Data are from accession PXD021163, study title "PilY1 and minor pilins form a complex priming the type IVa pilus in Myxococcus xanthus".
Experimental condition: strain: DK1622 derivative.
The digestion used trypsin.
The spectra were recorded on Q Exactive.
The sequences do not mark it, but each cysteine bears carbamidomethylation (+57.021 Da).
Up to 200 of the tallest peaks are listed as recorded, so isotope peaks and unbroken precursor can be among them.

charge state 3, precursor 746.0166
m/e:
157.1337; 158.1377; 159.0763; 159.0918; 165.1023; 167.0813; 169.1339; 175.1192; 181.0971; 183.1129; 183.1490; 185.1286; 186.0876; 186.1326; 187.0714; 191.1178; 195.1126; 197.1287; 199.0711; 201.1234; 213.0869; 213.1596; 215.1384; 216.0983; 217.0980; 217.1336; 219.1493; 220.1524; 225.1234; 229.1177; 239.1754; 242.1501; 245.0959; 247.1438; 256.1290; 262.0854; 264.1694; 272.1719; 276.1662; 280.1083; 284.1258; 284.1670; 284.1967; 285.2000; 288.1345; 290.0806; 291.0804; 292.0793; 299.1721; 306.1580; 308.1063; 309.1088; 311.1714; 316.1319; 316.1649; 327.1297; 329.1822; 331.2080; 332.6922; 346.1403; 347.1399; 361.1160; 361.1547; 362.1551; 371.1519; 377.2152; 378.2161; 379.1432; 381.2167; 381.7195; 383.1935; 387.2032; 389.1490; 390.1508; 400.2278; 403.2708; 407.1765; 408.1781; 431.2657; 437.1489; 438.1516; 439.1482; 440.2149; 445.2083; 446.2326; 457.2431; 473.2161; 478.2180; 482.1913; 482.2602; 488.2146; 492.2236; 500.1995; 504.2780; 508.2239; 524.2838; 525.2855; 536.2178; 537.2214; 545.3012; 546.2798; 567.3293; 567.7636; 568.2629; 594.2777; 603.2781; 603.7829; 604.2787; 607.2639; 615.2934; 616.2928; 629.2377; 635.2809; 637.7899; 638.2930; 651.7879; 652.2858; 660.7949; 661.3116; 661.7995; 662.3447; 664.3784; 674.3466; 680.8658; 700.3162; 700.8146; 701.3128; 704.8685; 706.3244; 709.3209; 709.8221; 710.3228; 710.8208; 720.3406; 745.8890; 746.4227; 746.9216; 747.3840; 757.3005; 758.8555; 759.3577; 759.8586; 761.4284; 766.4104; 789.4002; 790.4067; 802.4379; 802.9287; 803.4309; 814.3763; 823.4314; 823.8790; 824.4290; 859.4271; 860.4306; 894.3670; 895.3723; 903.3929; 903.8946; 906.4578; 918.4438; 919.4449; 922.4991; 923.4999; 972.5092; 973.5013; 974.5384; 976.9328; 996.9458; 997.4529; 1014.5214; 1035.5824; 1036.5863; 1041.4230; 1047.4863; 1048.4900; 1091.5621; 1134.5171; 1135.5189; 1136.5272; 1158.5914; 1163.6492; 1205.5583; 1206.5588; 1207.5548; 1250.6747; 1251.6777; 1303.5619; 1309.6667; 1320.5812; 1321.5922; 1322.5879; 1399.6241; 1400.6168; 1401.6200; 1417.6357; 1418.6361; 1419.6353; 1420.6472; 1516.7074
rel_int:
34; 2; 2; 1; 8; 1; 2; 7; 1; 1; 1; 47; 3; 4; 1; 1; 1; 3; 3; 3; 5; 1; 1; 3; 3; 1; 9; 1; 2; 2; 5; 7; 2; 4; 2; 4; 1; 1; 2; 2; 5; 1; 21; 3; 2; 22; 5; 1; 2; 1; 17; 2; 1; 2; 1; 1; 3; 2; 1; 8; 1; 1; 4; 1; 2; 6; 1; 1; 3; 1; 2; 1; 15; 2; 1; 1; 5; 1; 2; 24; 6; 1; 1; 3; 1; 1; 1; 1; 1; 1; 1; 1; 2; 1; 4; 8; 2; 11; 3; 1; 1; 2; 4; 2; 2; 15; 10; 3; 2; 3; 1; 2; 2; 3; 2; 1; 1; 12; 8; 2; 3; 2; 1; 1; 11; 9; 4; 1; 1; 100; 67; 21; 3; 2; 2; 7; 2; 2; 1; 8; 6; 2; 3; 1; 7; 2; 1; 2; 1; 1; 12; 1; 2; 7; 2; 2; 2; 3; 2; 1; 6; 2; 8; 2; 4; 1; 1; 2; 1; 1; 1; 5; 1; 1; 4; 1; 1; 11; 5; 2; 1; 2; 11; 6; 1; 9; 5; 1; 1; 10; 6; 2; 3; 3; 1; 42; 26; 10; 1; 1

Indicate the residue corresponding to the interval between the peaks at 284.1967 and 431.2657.
Taking the difference yields 147.0690, in agreement with phenylalanine (F), residue mass 147.0684.

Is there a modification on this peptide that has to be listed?
None to report.

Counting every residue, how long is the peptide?
19 residues.

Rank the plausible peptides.
AIVFCEVPDASEEQHFTTR (very high, 99%)

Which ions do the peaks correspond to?
mz,ion
175.1192,y1 +R
276.1662,y2 +T
377.2152,y3 +T
524.2838,y4 +F
789.4002,y6 +QH
918.4438,y7 +E
1047.4863,y8 +E
1134.5171,y9 +S
567.7636,y9^2
1205.5583,y10 +A
603.2781,y10^2
1320.5812,y11 +D
660.7949,y11^2
1417.6357,y12 +P
709.3209,y12^2
1516.7074,y13 +V
758.8555,y13^2
903.3929,y15^2 +CE
976.9328,y16^2 +F
185.1286,b2 +AI
284.1967,b3 +V
431.2657,b4 +F
720.3406,b6 +CE
594.2777,y10-H2O^2
1303.5619,y11-NH3
651.7879,y11-H2O^2
652.2858,y11-NH3^2
1399.6241,y12-H2O
700.3162,y12-H2O^2
814.3763,y14-H2O^2
157.1337,a2
403.2708,a4
159.0763,int AS
169.1339,int VP-CO
187.0714,int DA
197.1287,int VP
201.1234,int EV-CO
213.0869,int PD
213.1596,int IV
219.1493,int VF-CO
229.1177,int EV
247.1438,int VF
262.0854,int CE-CO
284.1258,int PDA
290.0806,int CE
308.1063,int FC
383.1935,int VPDA
389.1490,int CEV
407.1765,int VFC
437.1489,int FCE
500.1995,int PDASE
536.2178,int VFCE
629.2377,int PDASEE
158.1377,a2 13C
186.1326,b2 13C
220.1524,int VF-CO 13C
285.2000,b3 13C
309.1088,int FC 13C
378.2161,y3 13C
390.1508,int CEV 13C
408.1781,int VFC 13C
438.1516,int FCE 13C
525.2855,y4 13C
537.2214,int VFCE 13C
568.2629,y9^2 13C
603.7829,y10^2 13C
604.2787,y10^2 13C2
700.8146,y12-H2O^2 13C
701.3128,y12-H2O^2 13C2
709.8221,y12^2 13C
710.3228,y12^2 13C2
710.8208,y12^2 13C3
759.3577,y13^2 13C
759.8586,y13^2 13C2
790.4067,y6 13C
903.8946,y15^2 13C
919.4449,y7 13C
1048.4900,y8 13C
1135.5189,y9 13C
1136.5272,y9 13C2
1206.5588,y10 13C
1207.5548,y10 13C2
1321.5922,y11 13C
1322.5879,y11 13C2
1400.6168,y12-H2O 13C
1401.6200,y12-H2O 13C2
1418.6361,y12 13C
1419.6353,y12 13C2
1420.6472,y12 13C3